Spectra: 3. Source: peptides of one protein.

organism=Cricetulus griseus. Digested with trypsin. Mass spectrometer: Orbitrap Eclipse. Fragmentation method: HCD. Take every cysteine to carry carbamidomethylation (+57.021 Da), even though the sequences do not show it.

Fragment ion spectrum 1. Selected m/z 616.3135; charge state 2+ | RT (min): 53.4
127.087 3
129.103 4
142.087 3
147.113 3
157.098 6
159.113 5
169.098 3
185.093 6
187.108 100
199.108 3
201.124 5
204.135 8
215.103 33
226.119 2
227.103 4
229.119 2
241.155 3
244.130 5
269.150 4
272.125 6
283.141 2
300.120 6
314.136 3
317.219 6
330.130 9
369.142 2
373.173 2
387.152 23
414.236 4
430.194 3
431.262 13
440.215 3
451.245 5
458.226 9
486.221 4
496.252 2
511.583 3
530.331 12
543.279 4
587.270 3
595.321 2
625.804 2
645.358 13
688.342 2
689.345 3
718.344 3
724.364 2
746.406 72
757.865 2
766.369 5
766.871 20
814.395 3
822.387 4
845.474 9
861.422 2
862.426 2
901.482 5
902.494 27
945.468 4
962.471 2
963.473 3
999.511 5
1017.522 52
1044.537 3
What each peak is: y1+ +K (147.113), y2+ +G (204.135), y3+ +L (317.219), y4+ +N (431.262), y5+ +V (530.331), y6+ +D (645.358), y7+ +T (746.406), y8+ +V (845.474), y9+ +G (902.494), y10+ +D (1017.522), b2+ +DV (215.103), b3+ +D (330.130), b4+ +G (387.152), b5+ +V (486.221), b6+ +T (587.270), y1-H2O+ (129.103), y4-NH3+ (414.236), y10-H2O+ (999.511), b4-H2O+ (369.142), a2+ (187.108), a5+ (458.226), int GV (157.098), int VT (201.124), int VDG (272.125), int DGVT (373.173), int TDVN (430.194)
Candidate peptides:
- DVDGVTDVNLGK (0.99)
Probably co-isolated: SPEPGQTWTHEVFSSR/3 at m/z 615.63, with b2+ (185.093), b3+ (314.136), y4+ (496.252), y5+ (595.321), y6+ (724.364), y7+ (861.422), y8+ (962.471)

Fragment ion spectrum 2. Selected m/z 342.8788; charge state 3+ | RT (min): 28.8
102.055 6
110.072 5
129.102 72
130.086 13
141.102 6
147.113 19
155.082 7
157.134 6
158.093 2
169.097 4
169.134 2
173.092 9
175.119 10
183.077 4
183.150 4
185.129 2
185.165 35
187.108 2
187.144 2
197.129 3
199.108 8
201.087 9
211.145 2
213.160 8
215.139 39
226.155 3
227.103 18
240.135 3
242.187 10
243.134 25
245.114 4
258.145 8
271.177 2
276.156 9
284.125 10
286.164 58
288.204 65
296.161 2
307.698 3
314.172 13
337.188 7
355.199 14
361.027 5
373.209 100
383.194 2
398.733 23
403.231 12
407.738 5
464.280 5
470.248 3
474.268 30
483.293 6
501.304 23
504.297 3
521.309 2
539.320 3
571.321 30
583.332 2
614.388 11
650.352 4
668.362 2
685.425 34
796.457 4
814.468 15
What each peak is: y1+ +K (147.113), y2+ +E (276.156), y3+ +P (373.209), y3++ (187.108), y4+ +K (501.304), y5+ +L (614.388), y5++ (307.698), y6+ +A (685.425), y7+ +E (814.468), y7++ (407.738), y8++ +L (464.280), b2+ +VL (213.160), y1-H2O+ (129.102), y1-NH3+ (130.086), y2-H2O+ (258.145), y3-H2O+ (355.199), y4-H2O+ (483.293), y7-H2O+ (796.457), y7-H2O++ (398.733), a2+ (185.165), int LEA-H2O (296.161), int LEA (314.172), imm E (102.055)
Candidate peptides:
- VLEALKPEK (0.99)

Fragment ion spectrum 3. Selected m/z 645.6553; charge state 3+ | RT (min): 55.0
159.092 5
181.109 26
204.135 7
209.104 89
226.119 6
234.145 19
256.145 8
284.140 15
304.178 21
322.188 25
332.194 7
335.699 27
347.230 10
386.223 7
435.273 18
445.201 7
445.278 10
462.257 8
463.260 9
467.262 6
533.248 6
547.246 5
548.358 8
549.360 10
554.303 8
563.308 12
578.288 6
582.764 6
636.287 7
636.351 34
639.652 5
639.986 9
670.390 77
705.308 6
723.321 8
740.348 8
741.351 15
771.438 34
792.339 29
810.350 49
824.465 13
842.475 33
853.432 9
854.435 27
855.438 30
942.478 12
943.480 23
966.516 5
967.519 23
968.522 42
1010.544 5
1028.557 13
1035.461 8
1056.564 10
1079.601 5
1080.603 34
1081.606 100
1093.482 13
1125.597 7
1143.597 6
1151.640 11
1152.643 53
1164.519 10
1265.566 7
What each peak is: y2+ +GK (204.135), y3+ +Q (332.194), y4+ +L (445.278), y6+ +PQ (670.390), y6++ (335.699), y7+ +T (771.438), y7++ (386.223), y8+ +A (842.475), y9+ +W (1028.557), y10++ +P (563.308), b6+ (636.287), b7+ +S (723.321), b8+ +S (810.350), b10+ +PW (1093.482), b10++ (547.246), b11+ +A (1164.519), b11++ (582.764), b12+ +T (1265.566), y8-H2O+ (824.465), y9-H2O+ (1010.544), y10-H2O++ (554.303), b7-H2O+ (705.308), b8-H2O+ (792.339), b9-H2O++ (445.201), precursor-H2O+++ (639.652), precursor-NH3+++ (639.986), int PQLQ (467.262), imm W (159.092)
Candidate peptides:
- KGSMTMSSPWATPQLQGK (0.99)
Probably co-isolated: HALIIYDDLSK/2 at m/z 644.35, with b2+ (209.104), y2+ (234.145), b3+ (322.188), y3+ (347.230), b4+ (435.273), y4+ (462.257), b5+ (548.358), y6+ (740.348), y7+ (853.432), y8+ (966.516), y9+ (1079.601)

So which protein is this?
Monofunctional C1-tetrahydrofolate synthase, mitochondrial (Mthfd1l, G3GU10).

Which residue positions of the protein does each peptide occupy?
VLEALKPEK (166-174), DVDGVTDVNLGK (175-186), KGSMTMSSPWATPQLQGK (240-257).

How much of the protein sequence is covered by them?
Sequence coverage: 39/975 residues, 4%.